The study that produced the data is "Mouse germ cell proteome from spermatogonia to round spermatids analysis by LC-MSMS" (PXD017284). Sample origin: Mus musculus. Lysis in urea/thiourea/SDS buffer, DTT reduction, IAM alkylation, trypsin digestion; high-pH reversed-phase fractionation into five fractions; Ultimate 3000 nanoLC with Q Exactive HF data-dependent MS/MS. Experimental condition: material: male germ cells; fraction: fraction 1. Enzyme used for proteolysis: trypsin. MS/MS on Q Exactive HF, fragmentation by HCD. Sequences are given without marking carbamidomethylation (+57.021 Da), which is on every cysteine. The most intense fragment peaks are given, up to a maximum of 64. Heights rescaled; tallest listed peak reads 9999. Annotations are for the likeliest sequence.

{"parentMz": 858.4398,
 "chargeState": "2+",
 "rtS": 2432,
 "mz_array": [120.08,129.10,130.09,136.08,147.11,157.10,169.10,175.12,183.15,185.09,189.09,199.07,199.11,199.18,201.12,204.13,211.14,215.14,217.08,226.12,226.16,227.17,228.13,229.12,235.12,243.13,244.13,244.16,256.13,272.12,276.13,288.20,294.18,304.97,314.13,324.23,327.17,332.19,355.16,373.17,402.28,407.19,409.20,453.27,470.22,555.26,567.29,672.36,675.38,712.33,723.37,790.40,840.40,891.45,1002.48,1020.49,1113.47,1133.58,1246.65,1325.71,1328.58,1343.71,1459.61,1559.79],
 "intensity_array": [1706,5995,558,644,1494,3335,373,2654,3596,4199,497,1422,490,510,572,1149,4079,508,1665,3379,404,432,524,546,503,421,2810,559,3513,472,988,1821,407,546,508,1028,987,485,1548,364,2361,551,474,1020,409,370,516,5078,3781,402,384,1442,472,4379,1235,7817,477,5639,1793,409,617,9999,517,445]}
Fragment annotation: 175.12 -> y1, 402.28 -> y3, 675.38 -> y6, 790.40 -> y7, 891.45 -> y8, 1020.49 -> y9, 1133.58 -> y10, 567.29 -> y10²⁺, 1246.65 -> y11, 1343.71 -> y12, 672.36 -> y12²⁺, 1559.79 -> y14, 157.10 -> b2, 244.13 -> b3, 373.17 -> b4, 470.22 -> b5, 1002.48 -> y9-H2O, 1325.71 -> y12-H2O, 226.12 -> b3-H2O, 355.16 -> b4-H2O, 129.10 -> a2, 183.15 -> int. PL-CO, 189.09 -> int. SE-CO, 199.07 -> int. SE-H2O, 199.18 -> int. LL-CO, 211.14 -> int. PL, 215.14 -> int. LE-CO, 217.08 -> int. SE, 227.17 -> int. LL, 243.13 -> int. LE, 314.13 -> int. SEP, 324.23 -> int. PLL, 453.27 -> int. EPLL
Potential peptides:
* GVSEPLLETDTGDKVR (confidence 0.99)
Formula: C72H122N20O28 | Matched intensity: 75% | Bonds covered: 11 of 15 | Organism: Mus musculus | Precursor neutral mass: 1714.865 Da | Order taken from the database: G1-V2, T11-D13, K14-V15